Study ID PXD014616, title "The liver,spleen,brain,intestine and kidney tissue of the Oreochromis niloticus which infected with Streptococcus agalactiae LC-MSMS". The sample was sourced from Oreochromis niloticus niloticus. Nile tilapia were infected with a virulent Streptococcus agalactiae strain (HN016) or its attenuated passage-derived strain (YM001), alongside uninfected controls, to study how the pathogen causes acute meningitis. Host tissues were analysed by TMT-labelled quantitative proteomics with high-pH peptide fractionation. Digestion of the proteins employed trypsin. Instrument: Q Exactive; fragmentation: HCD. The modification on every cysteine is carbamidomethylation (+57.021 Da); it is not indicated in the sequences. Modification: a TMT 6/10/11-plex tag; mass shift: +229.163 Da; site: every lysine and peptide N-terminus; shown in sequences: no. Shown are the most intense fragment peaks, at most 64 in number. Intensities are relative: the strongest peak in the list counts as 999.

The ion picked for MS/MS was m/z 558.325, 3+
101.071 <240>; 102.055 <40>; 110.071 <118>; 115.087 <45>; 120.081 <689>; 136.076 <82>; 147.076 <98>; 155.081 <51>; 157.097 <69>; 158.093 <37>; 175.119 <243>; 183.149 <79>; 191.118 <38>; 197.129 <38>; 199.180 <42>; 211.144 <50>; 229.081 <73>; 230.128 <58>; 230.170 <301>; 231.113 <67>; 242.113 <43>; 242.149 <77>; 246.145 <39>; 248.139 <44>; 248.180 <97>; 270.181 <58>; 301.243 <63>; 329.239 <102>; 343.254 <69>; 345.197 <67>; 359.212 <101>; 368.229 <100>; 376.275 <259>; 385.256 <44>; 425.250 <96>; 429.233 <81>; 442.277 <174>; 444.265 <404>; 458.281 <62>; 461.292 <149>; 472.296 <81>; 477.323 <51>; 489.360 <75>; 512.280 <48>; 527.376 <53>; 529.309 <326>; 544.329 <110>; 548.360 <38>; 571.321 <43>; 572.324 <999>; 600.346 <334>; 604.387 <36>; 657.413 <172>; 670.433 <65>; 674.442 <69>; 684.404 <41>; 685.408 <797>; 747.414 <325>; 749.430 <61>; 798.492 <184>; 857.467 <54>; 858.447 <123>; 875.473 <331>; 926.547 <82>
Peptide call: VDQLIQFASGPLR [0.99]
Modifications: only the fixed ones
Chemical formula: C73[13C]4H126N19[15N]O21
Calculated mass: 1671.9511 Da
Explained intensity: 74%
Backbone bonds with an ion: 11 of 12
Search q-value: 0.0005
From protein: Uncharacterized protein (LOC100534459, I3JKA2)
Location: 731-743
Residues whose order the peaks leave open: P11-L12
Marked peaks: [(101.07, "immonium Q"), (120.08, "immonium F"), (155.08, "GP internal"), (158.09, "y1-17"), (175.12, "y1"), (183.15, "PL-28 internal"), (211.14, "PL internal"), (230.17, "tag ion"), (242.11, "SGP internal"), (242.15, "QL internal"), (301.24, "a1"), (329.24, "b1"), (368.23, "y3-17"), (385.26, "y3"), (425.25, "y4-17"), (429.23, "y8-18(2+)"), (442.28, "y4"), (444.27, "b2"), (512.28, "y5-17"), (529.31, "y5"), (544.33, "a3"), (572.32, "b3"), (600.35, "y6"), (657.41, "a4"), (685.41, "b4"), (747.41, "y7"), (798.49, "b5"), (857.47, "y8-18"), (858.45, "y8-17"), (875.47, "y8"), (926.55, "b6")]